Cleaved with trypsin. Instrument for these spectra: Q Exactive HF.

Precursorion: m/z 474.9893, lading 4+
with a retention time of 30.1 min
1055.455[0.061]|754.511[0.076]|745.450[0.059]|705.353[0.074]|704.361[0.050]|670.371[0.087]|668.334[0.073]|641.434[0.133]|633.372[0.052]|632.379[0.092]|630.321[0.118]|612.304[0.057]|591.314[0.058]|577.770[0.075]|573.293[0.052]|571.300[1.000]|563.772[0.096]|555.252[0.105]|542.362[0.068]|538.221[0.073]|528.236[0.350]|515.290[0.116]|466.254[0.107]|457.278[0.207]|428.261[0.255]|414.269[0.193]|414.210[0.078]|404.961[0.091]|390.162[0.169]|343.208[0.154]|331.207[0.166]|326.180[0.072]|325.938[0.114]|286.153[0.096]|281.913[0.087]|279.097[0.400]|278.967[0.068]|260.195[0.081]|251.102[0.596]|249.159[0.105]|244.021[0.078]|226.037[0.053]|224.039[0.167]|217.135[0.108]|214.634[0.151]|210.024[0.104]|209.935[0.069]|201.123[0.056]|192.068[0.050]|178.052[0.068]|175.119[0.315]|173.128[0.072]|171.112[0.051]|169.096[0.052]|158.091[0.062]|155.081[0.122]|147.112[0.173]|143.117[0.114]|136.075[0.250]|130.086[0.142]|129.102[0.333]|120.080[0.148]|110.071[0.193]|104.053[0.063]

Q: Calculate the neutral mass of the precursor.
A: 1895.928 Da = 4 × (m/z − 1.00728).

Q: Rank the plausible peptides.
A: LYHFQHGGDVIDSPGVR
Reliability: near certain, 99%

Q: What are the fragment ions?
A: 528.24 [b9++] | 175.12 [y1] | 428.26 [y4] | 136.08 [imm. Y] | 110.07 [imm. H] | 331.21 [y3] | 214.63 [y4++] | 120.08 [imm. F] | 630.32 [y6] | 515.29 [y5] | 249.16 [a2] | 414.21 [b3] | 577.77 [b10++] | 158.09 [y1-NH3] | 1055.46 [b9] | 612.30 [y6-H2O]

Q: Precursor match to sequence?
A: Calculated m/z 474.9892 implies an error of +0.1 ppm.

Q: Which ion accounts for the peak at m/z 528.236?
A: The ion observed at m/z 528.236 is b9++. It represents the first 9 residues (LYHFQHGGD), charge 2+.